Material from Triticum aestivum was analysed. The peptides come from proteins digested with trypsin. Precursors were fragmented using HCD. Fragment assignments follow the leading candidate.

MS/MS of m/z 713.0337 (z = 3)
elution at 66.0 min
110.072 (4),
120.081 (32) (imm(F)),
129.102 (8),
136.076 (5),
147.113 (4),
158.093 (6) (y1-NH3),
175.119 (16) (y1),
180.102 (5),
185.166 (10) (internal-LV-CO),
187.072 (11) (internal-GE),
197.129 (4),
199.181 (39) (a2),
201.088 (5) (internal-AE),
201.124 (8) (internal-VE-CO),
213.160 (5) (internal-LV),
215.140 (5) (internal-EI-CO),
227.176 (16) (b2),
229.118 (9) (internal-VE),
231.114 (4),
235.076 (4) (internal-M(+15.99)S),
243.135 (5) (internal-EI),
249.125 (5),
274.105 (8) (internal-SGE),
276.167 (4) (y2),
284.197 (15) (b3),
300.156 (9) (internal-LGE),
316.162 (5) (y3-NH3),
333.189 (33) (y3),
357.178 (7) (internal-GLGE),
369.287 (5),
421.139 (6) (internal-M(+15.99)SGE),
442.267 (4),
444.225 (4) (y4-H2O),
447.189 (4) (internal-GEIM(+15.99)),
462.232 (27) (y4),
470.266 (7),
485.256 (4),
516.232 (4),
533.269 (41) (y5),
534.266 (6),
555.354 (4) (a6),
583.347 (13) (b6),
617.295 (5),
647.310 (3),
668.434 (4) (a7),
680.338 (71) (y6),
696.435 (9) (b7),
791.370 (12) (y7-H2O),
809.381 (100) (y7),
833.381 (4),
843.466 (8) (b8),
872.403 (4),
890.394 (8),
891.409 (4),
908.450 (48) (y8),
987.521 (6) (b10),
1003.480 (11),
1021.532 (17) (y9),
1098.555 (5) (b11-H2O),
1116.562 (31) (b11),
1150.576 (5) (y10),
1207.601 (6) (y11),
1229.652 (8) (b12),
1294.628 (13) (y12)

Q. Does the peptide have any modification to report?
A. Yes, the following: oxidation on M8.

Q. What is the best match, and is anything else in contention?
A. IIGLGEIM(+15.99)SGELVEFAEGTR
Estimated confidence: 99%